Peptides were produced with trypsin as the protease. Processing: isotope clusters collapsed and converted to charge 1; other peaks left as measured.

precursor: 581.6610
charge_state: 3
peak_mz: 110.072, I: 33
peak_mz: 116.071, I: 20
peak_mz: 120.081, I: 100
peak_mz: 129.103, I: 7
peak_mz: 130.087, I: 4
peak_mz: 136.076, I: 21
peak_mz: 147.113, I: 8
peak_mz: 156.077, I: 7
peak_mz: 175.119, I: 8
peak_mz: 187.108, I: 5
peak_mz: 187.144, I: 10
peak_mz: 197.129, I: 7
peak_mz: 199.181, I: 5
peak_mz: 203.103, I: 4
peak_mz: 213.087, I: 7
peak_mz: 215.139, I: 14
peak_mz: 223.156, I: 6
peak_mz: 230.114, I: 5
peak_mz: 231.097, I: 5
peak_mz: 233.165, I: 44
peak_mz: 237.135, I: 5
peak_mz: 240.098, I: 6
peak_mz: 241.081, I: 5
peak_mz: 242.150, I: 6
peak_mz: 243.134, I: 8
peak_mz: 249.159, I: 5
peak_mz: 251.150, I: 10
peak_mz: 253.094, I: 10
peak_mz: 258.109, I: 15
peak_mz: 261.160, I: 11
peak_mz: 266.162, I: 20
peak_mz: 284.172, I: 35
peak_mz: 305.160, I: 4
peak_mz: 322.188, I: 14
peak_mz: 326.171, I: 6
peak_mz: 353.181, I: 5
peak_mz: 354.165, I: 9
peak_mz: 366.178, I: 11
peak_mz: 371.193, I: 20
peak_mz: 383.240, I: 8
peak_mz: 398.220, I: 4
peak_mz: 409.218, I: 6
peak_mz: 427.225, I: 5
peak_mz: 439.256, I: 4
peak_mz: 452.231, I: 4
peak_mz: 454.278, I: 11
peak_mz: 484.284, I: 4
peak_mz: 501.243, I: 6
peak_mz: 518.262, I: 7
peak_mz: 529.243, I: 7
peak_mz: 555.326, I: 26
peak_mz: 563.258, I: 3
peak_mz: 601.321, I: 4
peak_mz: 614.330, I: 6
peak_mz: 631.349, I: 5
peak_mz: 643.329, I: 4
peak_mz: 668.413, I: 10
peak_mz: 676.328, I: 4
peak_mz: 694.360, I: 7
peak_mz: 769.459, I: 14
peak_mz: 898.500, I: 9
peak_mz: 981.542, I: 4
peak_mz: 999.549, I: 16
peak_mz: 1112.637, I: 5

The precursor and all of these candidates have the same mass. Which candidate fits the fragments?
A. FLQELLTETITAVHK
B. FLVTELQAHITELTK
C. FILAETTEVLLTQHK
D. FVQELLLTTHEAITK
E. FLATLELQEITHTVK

Candidate A: FLQELLTETITAVHK. Matched b and y ions by option: 13 for A, 2 for B, 4 for C, 1 for D and 3 for E.

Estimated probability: 99%
Fragment assignments: {"120.081": "Imm-F", "233.165": "a2", "284.172": "y2", "110.072": "Imm-H", "555.326": "y5", "266.162": "y2-H2O", "371.193": "internal LQE", "999.549": "y9", "258.109": "internal QE", "215.139": "internal LT", "769.459": "y7", "261.160": "b2", "454.278": "y4", "668.413": "y6", "187.144": "internal LT-CO", "898.500": "y8", "383.240": "y3", "243.134": "internal EL", "147.113": "y1", "518.262": "b4", "197.129": "internal LT-H2O", "129.103": "y1-H2O", "213.087": "internal TE-H2O", "242.150": "internal LQ", "240.098": "internal QE-H2O", "409.218": "internal TAVH", "353.181": "internal LQE-H2O", "231.097": "internal TE", "237.135": "internal VH", "631.349": "b5", "230.114": "internal QE-CO", "1112.637": "y10", "203.103": "internal TE-CO", "130.087": "y1-NH3", "981.542": "y9-H2O"}